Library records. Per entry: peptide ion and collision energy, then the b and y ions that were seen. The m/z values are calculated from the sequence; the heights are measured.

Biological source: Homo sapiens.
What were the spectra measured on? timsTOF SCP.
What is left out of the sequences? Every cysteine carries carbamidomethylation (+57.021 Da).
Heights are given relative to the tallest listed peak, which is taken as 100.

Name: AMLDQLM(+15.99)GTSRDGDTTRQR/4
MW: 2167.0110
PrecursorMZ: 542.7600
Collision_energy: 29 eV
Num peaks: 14
203.085 15 b2
303.178 23 y2
331.191 100 y5(2+)
417.215 74 y7(2+)
431.196 19 b4
459.279 15 y3
596.295 39 y10(2+)
646.819 32 y11(2+)
661.374 24 y5
672.339 20 b6
675.329 28 y12(2+)
748.847 37 y13(2+)
833.422 19 y7
1064.475 16 b10

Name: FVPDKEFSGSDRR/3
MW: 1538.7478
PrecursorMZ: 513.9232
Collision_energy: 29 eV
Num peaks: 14
247.144 7 b2
331.220 25 y2
412.704 10 y7(2+)
432.219 39 b7(2+)
477.225 17 y8(2+)
533.279 3 y4
541.273 51 y9(2+)
587.319 10 b5
590.300 9 y5
598.786 30 y10(2+)
605.275 8 b11(2+)
647.313 100 y11(2+)
824.401 2 y7
953.444 4 y8

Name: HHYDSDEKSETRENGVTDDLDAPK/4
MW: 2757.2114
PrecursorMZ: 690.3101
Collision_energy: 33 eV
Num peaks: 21
244.166 44 y2
275.125 75 b2
277.111 67 b4(2+)
315.203 72 y3
430.230 45 y4
438.188 61 b3
442.662 100 b7(2+)
506.710 28 b8(2+)
543.314 86 y5
550.226 51 b9(2+)
553.215 42 b4
658.341 69 y6
755.274 49 b6
765.873 83 y14(2+)
773.368 10 y7
830.395 58 y15(2+)
873.911 77 y16(2+)
874.415 69 y8
884.317 26 b7
893.375 65 b15(2+)
973.484 55 y9

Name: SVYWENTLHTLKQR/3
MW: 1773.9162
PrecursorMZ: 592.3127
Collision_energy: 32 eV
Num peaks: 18
303.178 47 y2
350.171 32 b3
391.735 36 y6(2+)
431.272 15 y3
448.277 35 y7(2+)
498.801 30 y8(2+)
536.250 49 b4
544.357 29 y4
555.823 83 y9(2+)
616.291 43 b10(2+)
620.344 100 y10(2+)
645.404 70 y5
713.383 59 y11(2+)
782.463 91 y6
794.915 88 y12(2+)
895.547 35 y7
996.595 22 y8
1110.638 27 y9

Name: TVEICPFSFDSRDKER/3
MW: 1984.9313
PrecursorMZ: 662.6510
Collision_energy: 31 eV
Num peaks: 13
330.166 88 b3
395.712 55 y6(2+)
432.257 48 y3
443.250 26 b4
547.283 28 y4
570.276 37 y9(2+)
643.810 39 y10(2+)
692.336 100 y11(2+)
720.335 52 b12(2+)
772.352 91 y12(2+)
790.417 35 y6
828.894 21 y13(2+)
893.415 68 y14(2+)

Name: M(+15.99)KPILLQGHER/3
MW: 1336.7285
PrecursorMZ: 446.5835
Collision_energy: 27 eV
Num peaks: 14
276.138 25 b2
304.162 40 y2
313.654 44 y5(2+)
426.738 80 y7(2+)
441.220 35 y3
486.274 79 b4
498.242 100 y4
531.806 77 y9(2+)
599.359 94 b5
626.300 66 y5
712.443 55 b6
739.385 39 y6
852.469 43 y7
965.553 17 y8